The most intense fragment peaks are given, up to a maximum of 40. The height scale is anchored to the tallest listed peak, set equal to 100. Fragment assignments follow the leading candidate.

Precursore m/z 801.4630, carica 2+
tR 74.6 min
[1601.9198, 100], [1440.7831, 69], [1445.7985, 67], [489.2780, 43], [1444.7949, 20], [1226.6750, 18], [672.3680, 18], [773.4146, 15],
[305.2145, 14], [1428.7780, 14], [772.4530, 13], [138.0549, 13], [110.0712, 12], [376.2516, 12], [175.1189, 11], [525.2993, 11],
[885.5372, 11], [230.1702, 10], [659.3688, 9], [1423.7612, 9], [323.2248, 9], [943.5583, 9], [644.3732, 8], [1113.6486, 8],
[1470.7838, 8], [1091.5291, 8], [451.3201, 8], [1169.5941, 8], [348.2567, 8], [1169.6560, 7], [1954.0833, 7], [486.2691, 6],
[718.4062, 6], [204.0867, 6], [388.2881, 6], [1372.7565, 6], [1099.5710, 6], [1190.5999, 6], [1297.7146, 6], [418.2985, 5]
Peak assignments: [(175.1189, "y1 +R"), (489.2780, "y4 +SNI"), (943.5583, "y8"), (1169.6560, "y10 +PE"), (1226.6750, "y11 +G"), (376.2516, "b1 +[TMTpro]-A"), (659.3688, "b4 +GPE"), (772.4530, "b5 +L"), (885.5372, "b6 +L"), (1113.6486, "b8 +LD"), (348.2567, "a1"), (1601.9198, "prec"), (305.2145, "intact tag")]
Shortlist:
  [TMTpro]-AGPELLLDSNIR	99%
Molecular formula: C64[13C]7H121N17[15N]2O22 | Calculated mass: 1600.9109 Da | Matched intensity: 42% | Cleavages seen: 7 of 11 | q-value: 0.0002 | Measured neutral mass: 1600.911 Da | Residues the ladder does not order: P3-E4, L7-D8, S9-I11

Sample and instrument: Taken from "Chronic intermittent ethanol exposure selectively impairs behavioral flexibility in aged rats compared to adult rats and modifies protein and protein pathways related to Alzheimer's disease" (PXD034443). organism=Rattus norvegicus. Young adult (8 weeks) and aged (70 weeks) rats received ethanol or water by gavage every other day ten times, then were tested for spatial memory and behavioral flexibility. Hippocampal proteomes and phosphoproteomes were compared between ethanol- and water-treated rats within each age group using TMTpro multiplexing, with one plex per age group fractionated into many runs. The sample: material: hippocampus; time: young adult (8 weeks old at start); tmt mix: ethanol gavage and water gavage rats; fraction: 23. The sample was digested using trypsin. What were the spectra measured on? Q Exactive HF.